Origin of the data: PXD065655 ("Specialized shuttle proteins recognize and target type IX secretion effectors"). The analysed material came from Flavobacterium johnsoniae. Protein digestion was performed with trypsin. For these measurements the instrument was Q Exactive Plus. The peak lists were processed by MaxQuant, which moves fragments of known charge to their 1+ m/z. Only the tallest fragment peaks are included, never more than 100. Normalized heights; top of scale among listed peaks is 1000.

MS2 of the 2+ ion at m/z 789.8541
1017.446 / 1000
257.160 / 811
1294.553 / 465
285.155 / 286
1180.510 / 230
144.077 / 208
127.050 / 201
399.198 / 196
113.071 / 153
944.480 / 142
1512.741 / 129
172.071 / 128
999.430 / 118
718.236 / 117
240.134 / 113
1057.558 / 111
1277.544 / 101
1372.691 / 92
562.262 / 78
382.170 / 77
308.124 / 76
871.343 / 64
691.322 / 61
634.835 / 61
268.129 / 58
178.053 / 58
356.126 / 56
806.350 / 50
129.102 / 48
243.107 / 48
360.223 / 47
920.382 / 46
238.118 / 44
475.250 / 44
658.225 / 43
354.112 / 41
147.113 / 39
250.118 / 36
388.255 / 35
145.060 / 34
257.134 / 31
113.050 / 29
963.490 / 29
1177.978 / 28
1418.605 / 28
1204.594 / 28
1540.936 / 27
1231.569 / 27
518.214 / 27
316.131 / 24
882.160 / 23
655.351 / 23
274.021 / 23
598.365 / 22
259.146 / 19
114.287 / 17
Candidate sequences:
1. (cam)-NINYPNDSEDNVK | 0.75
Explained peaks: 129.102 y1-H2O+; 144.077 a1+; 147.113 y1+; 172.071 b1+; 257.160 a2+; 268.129 b2-NH3+; 285.155 b2+; 360.223 y3+; 382.170 b3-NH3+; 399.198 b3+; 475.250 y4+; 562.262 b4+; 658.225 internal PNDSED; 691.322 y6+; 806.350 y7+; 999.430 y9-H2O+; 1017.446 y9+; 1180.510 y10+; 1294.553 y11+